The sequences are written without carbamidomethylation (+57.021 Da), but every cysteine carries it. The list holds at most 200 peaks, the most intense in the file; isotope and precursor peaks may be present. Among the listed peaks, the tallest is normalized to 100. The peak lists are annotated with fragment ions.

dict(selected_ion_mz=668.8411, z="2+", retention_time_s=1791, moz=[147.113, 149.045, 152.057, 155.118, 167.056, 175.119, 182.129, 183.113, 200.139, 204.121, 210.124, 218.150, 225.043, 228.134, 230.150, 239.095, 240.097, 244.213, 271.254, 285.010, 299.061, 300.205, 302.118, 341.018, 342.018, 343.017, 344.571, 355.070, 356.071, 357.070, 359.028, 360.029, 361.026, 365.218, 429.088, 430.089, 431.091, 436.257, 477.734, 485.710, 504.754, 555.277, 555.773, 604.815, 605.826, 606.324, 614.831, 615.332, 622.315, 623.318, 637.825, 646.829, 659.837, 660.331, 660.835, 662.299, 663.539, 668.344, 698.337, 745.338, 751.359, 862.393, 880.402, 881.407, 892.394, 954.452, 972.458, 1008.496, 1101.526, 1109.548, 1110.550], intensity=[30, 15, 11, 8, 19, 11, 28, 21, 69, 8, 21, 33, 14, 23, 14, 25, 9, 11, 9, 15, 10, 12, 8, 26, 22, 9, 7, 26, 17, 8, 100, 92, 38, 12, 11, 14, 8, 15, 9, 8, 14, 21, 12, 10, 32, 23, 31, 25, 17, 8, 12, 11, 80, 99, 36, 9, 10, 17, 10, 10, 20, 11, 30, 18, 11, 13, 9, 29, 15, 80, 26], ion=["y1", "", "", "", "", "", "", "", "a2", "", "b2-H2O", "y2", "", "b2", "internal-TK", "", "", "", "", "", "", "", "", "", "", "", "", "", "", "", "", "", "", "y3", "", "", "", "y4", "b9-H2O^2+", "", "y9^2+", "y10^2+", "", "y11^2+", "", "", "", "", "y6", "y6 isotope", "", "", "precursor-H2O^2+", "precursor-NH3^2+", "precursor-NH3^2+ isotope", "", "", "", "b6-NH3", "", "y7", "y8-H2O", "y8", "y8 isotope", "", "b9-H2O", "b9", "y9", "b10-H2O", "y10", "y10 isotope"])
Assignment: QVTKEEGEAFAK 0.99
Molecular formula: C58H93N15O21 | Monoisotopic mass: 1335.6670 Da | Precursor mass error: +0.5 ppm | Intensity explained: 48% | Backbone bonds with an ion: 10 of 11 | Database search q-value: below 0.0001 | Stretches of unproven order: G7-E8

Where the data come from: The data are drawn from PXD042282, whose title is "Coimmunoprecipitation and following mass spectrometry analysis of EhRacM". Species of origin: Entamoeba histolytica HM-1:IMSS. Sample details: strain: HM-1:IMSS; material: trophozoites; genotype: HA-EhRacM overexpression; treatment: DSP crosslinking; medium: BIS medium; extract: anti-HA co-immunoprecipitation eluate. Enzyme: trypsin. Instrument: Orbitrap Fusion Lumos.